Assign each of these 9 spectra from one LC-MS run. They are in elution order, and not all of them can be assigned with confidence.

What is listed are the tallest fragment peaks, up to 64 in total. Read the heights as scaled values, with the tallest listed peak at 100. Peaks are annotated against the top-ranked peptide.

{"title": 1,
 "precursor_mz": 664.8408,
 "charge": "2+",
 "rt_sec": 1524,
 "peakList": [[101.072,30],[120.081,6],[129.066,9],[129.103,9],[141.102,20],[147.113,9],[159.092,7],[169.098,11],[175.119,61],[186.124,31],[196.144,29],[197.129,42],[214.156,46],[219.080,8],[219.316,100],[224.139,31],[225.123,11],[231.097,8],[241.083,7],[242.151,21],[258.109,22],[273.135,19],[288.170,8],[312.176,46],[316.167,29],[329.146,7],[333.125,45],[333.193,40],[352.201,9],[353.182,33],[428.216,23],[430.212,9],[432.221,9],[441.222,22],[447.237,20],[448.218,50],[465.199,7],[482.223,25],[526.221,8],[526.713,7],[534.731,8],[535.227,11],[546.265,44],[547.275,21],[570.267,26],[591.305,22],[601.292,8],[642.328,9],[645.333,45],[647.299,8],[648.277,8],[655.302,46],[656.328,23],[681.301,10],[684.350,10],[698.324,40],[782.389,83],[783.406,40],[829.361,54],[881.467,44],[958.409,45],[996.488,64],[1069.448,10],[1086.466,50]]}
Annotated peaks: 175.119 is y1 +R | 432.221 is y4 +GAE | 546.265 is y5 +N | 645.333 is y6 +V | 782.389 is y7 +H | 881.467 is y8 +V | 996.488 is y9 +D | 591.305 is y10^2+ +K[Carbamidomethyl] | 333.193 is b2 +FK[Carbamidomethyl] | 448.218 is b3 +D | 684.350 is b5 +VH | 316.167 is b2-NH3 | 430.212 is b3-H2O | 656.328 is parent-NH3^2+ | 258.109 is int(GAE) | 120.081 is immonium F
Best candidate: FK[Carbamidomethyl]DVHVNGAER [0.75] / anything else [0.25]

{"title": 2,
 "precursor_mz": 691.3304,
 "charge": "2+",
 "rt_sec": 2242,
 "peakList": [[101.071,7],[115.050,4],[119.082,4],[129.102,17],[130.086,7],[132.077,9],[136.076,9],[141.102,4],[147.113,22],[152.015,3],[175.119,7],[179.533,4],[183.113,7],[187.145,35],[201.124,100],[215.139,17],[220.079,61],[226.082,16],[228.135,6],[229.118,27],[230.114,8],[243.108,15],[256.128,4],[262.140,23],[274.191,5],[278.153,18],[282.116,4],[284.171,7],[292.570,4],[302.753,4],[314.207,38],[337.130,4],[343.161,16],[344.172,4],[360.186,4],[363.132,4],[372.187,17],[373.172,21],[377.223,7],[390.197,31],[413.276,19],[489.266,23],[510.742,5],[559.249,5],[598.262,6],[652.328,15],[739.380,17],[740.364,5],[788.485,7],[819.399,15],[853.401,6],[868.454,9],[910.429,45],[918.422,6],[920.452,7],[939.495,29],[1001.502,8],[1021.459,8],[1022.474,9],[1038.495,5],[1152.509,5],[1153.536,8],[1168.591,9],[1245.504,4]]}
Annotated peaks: 147.113 is y1 +K | 262.140 is y2 +D | 390.197 is y3 +Q | 489.266 is y4 +V | 652.328 is y5 +Y | 853.401 is y7 +NS | 910.429 is y8 +G | 229.118 is b2 +DL | 343.161 is b3 +N | 129.102 is y1-H2O | 130.086 is y1-NH3 | 372.187 is y3-H2O | 373.172 is y3-NH3 | 1021.459 is y9-NH3 | 510.742 is y9-H2O^2+ | 201.124 is a2 | 228.135 is int(LN) | 243.108 is int(NQ) | 101.071 is immonium Q | 136.076 is immonium Y
Best candidate: DLNQGNSYVQDK via the M+1 peak [0.90]
Modified residues: none; Explained intensity: 48%; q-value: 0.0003

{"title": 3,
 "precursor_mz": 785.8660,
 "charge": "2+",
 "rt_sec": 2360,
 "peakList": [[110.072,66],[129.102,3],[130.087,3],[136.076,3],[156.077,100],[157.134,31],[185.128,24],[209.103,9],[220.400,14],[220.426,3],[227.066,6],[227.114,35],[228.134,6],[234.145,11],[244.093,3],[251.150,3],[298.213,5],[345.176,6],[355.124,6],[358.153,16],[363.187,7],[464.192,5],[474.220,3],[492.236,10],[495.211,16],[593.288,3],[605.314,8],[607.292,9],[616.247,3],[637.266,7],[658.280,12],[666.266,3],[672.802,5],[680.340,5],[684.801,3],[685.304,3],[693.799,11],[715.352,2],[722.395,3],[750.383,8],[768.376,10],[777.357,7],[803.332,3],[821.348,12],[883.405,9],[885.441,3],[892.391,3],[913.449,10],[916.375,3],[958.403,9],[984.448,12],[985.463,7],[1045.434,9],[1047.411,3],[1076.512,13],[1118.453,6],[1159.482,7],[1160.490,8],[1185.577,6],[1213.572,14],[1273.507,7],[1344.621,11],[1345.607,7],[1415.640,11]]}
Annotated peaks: 156.077 is y1 +H | 227.114 is y2 +A | 358.153 is y3 +M | 495.211 is y4 +H | 658.280 is y5 +Y | 821.348 is y6 +Y | 958.403 is y7 +H | 1045.434 is y8 +S | 1159.482 is y9 +N | 1273.507 is y10 +N | 637.266 is y10^2+ | 693.799 is y11^2+ +L | 185.128 is b2 +AL | 298.213 is b3 +L | 750.383 is b7 | 913.449 is b8 +Y | 1076.512 is b9 +Y | 1213.572 is b10 +H | 607.292 is b10^2+ | 1344.621 is b11 +M | 672.802 is b11^2+ | 1415.640 is b12 +A | 209.103 is y2-H2O | 684.801 is y11-H2O^2+ | 685.304 is y11-NH3^2+ | 157.134 is a2 | 722.395 is a7 | 1185.577 is a10 | 777.357 is parent-NH3^2+ | 228.134 is int(LN) | 464.192 is int(HYY) | 110.072 is immonium H | 136.076 is immonium Y | 1160.490 is y9 M+1
Best candidate: ALLNNSHYYHMAH [0.99]
Modified residues: none; Explained intensity: 75%; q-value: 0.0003; Cleavage: one end was not made by the enzyme

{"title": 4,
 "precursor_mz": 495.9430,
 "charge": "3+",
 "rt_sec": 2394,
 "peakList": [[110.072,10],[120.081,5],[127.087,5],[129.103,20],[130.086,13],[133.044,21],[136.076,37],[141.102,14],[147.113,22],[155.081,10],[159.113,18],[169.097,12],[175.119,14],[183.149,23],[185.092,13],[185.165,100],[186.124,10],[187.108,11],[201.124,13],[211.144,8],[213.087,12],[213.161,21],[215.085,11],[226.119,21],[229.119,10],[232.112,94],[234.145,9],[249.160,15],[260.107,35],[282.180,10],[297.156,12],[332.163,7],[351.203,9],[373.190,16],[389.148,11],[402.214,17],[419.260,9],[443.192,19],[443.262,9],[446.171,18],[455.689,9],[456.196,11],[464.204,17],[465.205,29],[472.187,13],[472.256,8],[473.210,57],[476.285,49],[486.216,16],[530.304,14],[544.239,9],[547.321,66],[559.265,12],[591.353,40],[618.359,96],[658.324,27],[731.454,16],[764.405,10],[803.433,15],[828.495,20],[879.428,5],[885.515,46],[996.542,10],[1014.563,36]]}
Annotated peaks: 147.113 is y1 +K | 234.145 is y2 +S | 419.260 is y3 +K[Carbamidomethyl] | 476.285 is y4 +G | 547.321 is y5 +A | 618.359 is y6 +A | 731.454 is y7 +I | 828.495 is y8 +P | 885.515 is y9 +G | 443.262 is y9^2+ | 1014.563 is y10 +E | 213.161 is b2 +VI | 373.190 is b3 +C[Carbamidomethyl] | 472.256 is b4 +V | 658.324 is b6 +EG | 129.103 is y1-H2O | 130.086 is y1-NH3 | 996.542 is y10-H2O | 185.165 is a2 | 127.087 is int(GP-CO) | 155.081 is int(GP) | 183.149 is int(PI-CO) | 201.124 is int(VE-CO) | 211.144 is int(PI) | 229.119 is int(VE) | 232.112 is int(C[Carbamidomethyl]V-CO) | 260.107 is int(C[Carbamidomethyl]V) | 282.180 is int(PIA) | 389.148 is int(C[Carbamidomethyl]VE) | 446.171 is int(C[Carbamidomethyl]VEG) | 133.044 is immonium C(cam)
Best candidate: VIC[Carbamidomethyl]VEGPIAAGK[Carbamidomethyl]SK [0.90]
Modified residues: carbamidomethylation on C3 and carbamidomethylation on K12; Explained intensity: 62%; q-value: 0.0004

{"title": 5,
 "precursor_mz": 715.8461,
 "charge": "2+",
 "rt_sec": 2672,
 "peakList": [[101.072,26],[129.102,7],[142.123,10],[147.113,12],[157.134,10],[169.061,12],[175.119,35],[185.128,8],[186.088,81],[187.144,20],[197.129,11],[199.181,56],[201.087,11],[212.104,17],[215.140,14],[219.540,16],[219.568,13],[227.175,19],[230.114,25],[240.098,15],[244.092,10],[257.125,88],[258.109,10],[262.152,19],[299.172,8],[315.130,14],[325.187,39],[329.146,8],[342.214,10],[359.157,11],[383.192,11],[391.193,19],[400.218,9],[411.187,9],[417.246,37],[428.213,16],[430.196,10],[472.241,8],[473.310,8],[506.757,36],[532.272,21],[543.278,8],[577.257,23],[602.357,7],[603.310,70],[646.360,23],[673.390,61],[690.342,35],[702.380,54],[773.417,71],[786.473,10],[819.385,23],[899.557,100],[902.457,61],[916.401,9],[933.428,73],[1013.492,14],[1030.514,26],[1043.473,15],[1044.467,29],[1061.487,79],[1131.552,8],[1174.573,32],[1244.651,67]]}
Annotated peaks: 175.119 is y1 +R | 262.152 is y2 +S | 391.193 is y3 +E | 577.257 is y4 +E[Carbamidomethyl] | 690.342 is y5 +L | 819.385 is y6 +E | 933.428 is y7 +N | 1061.487 is y8 +Q | 1174.573 is y9 +L | 186.088 is b2 +AN | 257.125 is b3 +A | 916.401 is y7-NH3 | 1043.473 is y8-H2O | 1044.467 is y8-NH3 | 169.061 is b2-NH3 | 240.098 is b3-NH3 | 299.172 is int(NAL) | 101.072 is immonium Q
Best candidate: ANALQNELE[Carbamidomethyl]ESR [0.70] / anything else [0.30]

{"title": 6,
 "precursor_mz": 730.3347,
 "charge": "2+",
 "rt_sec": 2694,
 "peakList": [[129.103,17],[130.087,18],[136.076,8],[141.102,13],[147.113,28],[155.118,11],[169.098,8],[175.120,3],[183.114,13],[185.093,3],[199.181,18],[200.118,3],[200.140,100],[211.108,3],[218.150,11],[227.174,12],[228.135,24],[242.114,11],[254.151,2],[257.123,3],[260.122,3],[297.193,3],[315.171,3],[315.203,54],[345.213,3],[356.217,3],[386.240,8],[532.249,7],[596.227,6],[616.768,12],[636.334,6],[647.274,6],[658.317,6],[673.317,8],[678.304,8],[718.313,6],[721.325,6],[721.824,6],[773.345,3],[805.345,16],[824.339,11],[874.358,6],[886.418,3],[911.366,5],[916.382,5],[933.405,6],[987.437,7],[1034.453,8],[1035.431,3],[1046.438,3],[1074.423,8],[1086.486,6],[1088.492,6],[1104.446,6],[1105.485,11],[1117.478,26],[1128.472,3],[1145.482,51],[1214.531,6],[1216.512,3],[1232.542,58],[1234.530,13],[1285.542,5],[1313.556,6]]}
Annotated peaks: 147.113 is y1 +K | 218.150 is y2 +A | 315.203 is y3 +P | 386.240 is y4 +A | 636.334 is y6 +SY | 773.345 is y7 +D[Cation:Na] | 1088.492 is y10 +SDI | 1232.542 is y12 +SG | 616.768 is y12^2+ | 673.317 is y13^2+ +I | 228.135 is b2 +NI | 824.339 is b8 | 911.366 is b9 +S | 1145.482 is b11 +YA | 1313.556 is b13 +PA | 129.103 is y1-H2O | 130.087 is y1-NH3 | 297.193 is y3-H2O | 1128.472 is y11-NH3 | 1214.531 is y12-H2O | 211.108 is b2-NH3 | 200.140 is a2 | 1117.478 is a11 | 721.325 is parent-H2O^2+ | 721.824 is parent-NH3^2+ | 141.102 is int(AP-CO) | 169.098 is int(AP) | 136.076 is immonium Y
Best candidate: NISGSDIDSYAPAK with a sodium ion in place of a proton (+21.982 Da); the site is not settled [0.90]

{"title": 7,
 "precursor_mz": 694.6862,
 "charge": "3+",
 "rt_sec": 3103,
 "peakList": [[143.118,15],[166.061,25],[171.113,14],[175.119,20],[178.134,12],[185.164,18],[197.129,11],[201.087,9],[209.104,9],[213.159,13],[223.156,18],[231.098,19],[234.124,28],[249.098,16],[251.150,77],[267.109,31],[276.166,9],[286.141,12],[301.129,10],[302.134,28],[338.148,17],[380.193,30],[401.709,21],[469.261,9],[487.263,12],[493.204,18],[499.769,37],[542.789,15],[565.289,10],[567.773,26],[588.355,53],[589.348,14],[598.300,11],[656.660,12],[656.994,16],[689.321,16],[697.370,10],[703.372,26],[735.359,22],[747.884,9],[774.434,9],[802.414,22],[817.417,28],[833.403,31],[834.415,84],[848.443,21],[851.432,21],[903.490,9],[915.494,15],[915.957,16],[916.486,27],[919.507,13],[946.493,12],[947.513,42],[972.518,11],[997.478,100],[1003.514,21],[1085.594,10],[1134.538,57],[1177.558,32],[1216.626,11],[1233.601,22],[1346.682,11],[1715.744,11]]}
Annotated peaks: 175.119 is y1 +R | 276.166 is y2 +T | 703.372 is y6 | 834.415 is y7 +M | 997.478 is y8 +Y | 1134.538 is y9 +H | 567.773 is y9^2+ | 1233.601 is y10 +V | 1346.682 is y11 +L | 851.432 is y14^2+ +HAF | 915.957 is y15^2+ +E | 656.660 is y16^3+ +H | 251.150 is b2 +LH | 380.193 is b3 +E | 735.359 is b6 +HAF | 848.443 is b7 +L | 947.513 is b8 +V | 542.789 is b9^2+ +H | 223.156 is a2 | 185.164 is int(LV-CO) | 209.104 is int(HA) | 213.159 is int(LV) | 249.098 is int(HE-H2O) | 267.109 is int(HE) | 301.129 is int(HY) | 338.148 is int(EHA) | 656.994 is y16^3+ M+1
Best candidate: LHEHAFLVHYMDQAITR via the M+1 peak [0.99]
Modified residues: none; Explained intensity: 54%; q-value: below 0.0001

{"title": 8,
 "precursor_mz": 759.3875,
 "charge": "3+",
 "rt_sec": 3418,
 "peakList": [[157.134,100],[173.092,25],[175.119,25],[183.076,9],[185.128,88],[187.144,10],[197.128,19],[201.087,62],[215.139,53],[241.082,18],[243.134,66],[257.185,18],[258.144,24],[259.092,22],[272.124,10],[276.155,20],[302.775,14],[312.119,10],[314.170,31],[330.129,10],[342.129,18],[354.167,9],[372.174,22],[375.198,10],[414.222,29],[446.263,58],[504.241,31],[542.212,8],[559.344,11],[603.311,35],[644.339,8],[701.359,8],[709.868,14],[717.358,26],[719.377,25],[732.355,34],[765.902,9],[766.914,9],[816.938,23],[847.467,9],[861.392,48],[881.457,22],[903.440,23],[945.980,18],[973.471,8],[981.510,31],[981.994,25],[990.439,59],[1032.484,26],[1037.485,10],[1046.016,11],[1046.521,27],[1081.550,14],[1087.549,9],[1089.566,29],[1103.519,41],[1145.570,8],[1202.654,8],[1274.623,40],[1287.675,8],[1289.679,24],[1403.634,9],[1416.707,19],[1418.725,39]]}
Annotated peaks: 276.155 is y2 +EK | 446.263 is y4 +GL | 559.344 is y5 +I | 719.377 is y6 +C[Carbamidomethyl] | 847.467 is y7 +K | 1089.566 is y9 +NQ | 1202.654 is y10 +L | 1289.679 is y11 +S | 1418.725 is y12 +E | 709.868 is y12^2+ | 816.938 is y14^2+ +TI | 881.457 is y15^2+ +E | 945.980 is y16^2+ +E | 981.510 is y17^2+ +A | 1046.016 is y18^2+ +E | 1081.550 is y19^2+ +A | 185.128 is b2 +LA | 314.170 is b3 +E | 258.144 is y2-H2O | 701.359 is y6-H2O | 1037.485 is y18-NH3^2+ | 157.134 is a2 | 272.124 is int(AEA) | 312.119 is int(EAE-H2O) | 330.129 is int(EAE) | 1046.521 is y18^2+ M+1
Best candidate: LAEAEETIESLNQKC[Carbamidomethyl]IGLEK via the M+1 peak [0.99]
Modified residues: carbamidomethylation on C15; Explained intensity: 42%; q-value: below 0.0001

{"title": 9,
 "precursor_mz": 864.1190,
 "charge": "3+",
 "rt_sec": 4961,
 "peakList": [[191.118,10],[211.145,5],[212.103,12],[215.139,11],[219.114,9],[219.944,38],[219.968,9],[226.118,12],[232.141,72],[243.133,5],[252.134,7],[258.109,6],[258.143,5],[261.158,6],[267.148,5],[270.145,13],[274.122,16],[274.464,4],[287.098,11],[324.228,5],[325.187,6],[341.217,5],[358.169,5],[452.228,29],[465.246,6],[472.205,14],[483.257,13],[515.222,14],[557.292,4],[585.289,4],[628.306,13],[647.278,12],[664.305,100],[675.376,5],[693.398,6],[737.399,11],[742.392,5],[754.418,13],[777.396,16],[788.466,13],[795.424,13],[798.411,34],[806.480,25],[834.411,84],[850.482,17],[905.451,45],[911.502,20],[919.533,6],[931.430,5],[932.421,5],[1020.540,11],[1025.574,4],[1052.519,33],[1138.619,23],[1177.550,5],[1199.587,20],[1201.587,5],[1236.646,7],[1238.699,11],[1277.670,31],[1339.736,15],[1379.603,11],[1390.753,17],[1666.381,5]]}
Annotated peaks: 452.228 is y3 +NYR | 664.305 is y5 +PD | 777.396 is y6 +L | 834.411 is y7 +G | 905.451 is y8 +A | 1052.519 is y9 +F | 1199.587 is y10 +F | 258.143 is b3 +LGS | 483.257 is b5 +PQ | 693.398 is b7 +PL | 806.480 is b8 +I | 1277.670 is b13 | 1390.753 is b14 +I | 647.278 is y5-NH3 | 1201.587 is y22-NH3^2+ | 465.246 is b5-H2O | 675.376 is b7-H2O | 788.466 is b8-H2O | 191.118 is int(FA-CO) | 211.145 is int(PL) | 215.139 is int(LE-CO) | 219.114 is int(FA) | 226.118 is int(PQ) | 243.133 is int(LE) | 261.158 is int(IF) | 324.228 is int(PLI)
Best candidate: LGSPQPLILEGGDIFFAGLPDNYR via the M+1 peak [0.99]
Modified residues: none; Explained intensity: 52%; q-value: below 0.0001

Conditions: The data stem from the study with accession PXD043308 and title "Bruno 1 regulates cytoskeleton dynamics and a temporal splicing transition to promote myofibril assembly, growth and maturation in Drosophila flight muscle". Sample organism: Drosophila melanogaster. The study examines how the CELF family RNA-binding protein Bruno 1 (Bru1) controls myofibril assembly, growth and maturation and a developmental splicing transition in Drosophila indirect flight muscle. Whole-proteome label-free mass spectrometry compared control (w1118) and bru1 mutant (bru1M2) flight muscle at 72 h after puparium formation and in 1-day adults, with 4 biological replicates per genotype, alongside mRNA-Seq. Experimental condition: material: flight muscle. Peptides were generated by digestion with trypsin. Instrument and fragmentation method: Q Exactive HF, HCD.